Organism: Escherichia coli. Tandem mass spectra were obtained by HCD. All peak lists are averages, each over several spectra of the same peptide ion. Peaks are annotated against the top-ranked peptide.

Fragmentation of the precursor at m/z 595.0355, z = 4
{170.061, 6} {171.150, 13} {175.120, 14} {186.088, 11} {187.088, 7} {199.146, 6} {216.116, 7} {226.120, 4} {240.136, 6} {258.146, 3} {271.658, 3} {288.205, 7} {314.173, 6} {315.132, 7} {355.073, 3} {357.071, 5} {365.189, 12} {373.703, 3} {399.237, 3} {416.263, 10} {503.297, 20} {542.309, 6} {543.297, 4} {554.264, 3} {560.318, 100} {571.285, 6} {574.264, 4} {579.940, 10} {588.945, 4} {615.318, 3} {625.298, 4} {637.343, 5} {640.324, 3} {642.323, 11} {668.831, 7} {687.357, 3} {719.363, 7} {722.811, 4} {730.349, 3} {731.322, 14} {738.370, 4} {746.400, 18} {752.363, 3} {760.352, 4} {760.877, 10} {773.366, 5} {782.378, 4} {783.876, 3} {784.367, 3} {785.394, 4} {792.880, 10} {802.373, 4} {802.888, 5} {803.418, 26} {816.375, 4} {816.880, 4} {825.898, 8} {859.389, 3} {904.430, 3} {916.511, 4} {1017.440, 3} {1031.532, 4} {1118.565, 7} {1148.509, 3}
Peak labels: 175.120 [y1 +R] | 288.205 [y2 +I] | 416.263 [y3 +Q] | 503.297 [y4 +S] | 560.318 [y5 +G] | 746.400 [y6 +W] | 373.703 [y6(2+)] | 803.418 [y7 +G] | 916.511 [y8 +I] | 1031.532 [y9 +D] | 1118.565 [y10 +S] | 738.370 [y13(2+) +DNK] | 802.888 [y14(2+) +E] | 186.088 [b2 +NA] | 315.132 [b3 +E] | 571.285 [b5 +KQ] | 642.323 [b6 +A] | 773.366 [b7 +M] | 1017.440 [b9 +ED] | 731.322 [b13(2+)] | 816.375 [b15(2+) +IG] | 399.237 [y3-NH3] | 542.309 [y5-H2O] | 543.297 [y5-NH3] | 271.658 [y5-H2O(2+)] | 365.189 [y6-NH3(2+)] | 615.318 [y11-NH3(2+)] | 554.264 [b5-NH3] | 625.298 [b6-NH3] | 722.811 [b13-NH3(2+)] | 240.136 [internal-EK-H2O] | 258.146 [internal-EK] | 816.880 [b15(2+) M+1]
Possible identities: {"NAEKQAMEDNKSDIGWGSQIR": "99%"}
Mods: none
Formula: C98H157N31O36S
Calculated mass: 2376.1128 Da
Explained intensity: 67%
Backbone bonds with an ion: 17 of 20
Protein's organism: Escherichia coli